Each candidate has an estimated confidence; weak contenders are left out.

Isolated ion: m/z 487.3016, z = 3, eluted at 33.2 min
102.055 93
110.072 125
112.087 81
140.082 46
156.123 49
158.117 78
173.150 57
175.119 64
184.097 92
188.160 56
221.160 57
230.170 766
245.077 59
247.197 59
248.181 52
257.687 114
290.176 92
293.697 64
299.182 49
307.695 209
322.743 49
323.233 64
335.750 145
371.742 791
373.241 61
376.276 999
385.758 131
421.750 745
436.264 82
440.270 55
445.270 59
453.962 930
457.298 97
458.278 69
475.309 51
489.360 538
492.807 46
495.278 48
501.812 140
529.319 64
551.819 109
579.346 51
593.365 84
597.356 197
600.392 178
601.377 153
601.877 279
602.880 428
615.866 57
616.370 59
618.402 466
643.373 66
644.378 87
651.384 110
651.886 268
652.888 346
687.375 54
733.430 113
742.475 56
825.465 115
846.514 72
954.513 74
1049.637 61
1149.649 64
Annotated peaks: y1 = 376.276, whole tag = 230.170, b4^2 = 421.750, y2 = 489.360, y3 = 618.402, b2^2 = 307.695, b2-NH3 = 597.356, y3-H2O = 600.392, y3-NH3 = 601.377, y6^2 = 501.812, b4-NH3 = 825.465, y4 = 733.430, immonium E = 102.055, immonium R-NH3 = 112.087, b5-NH3 = 954.513, y5 = 846.514, b1 = 458.278, b2-NH3^2 = 299.182, y6-H2O^2 = 492.807
Proposed peptide: (tmt)-K(succ)RLDELK(tmt), probability 90%
Modified residues: a TMT 6/10/11-plex tag on the N-terminus, succinylation on K1 and a TMT 6/10/11-plex tag on K7
Mass error: +1.2 ppm
Intensity explained: 47%
Cleavages seen: 6 of 6
Protein: ATP synthase F(0) complex subunit e, mitochondrial (Atp5me, Q06185)
Residues: 49-55
Organism: Mus musculus
Observed mass: 1458.883 Da
Stretches of unproven order: none

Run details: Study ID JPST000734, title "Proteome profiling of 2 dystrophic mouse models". Source species: Mus musculus. Experimental condition: strain: C57BL/6 background; material: tibialis anterior muscle; health: mixed: healthy and Duchenne muscular dystrophy models; time: 16 weeks of age; multiplexed genotypes: wild type, mdx, mdx52 (3 mice each); fraction: IEF fraction 59. The sample was digested using trypsin. Spectra were acquired by HCD fragmentation; the instrument was Q Exactive.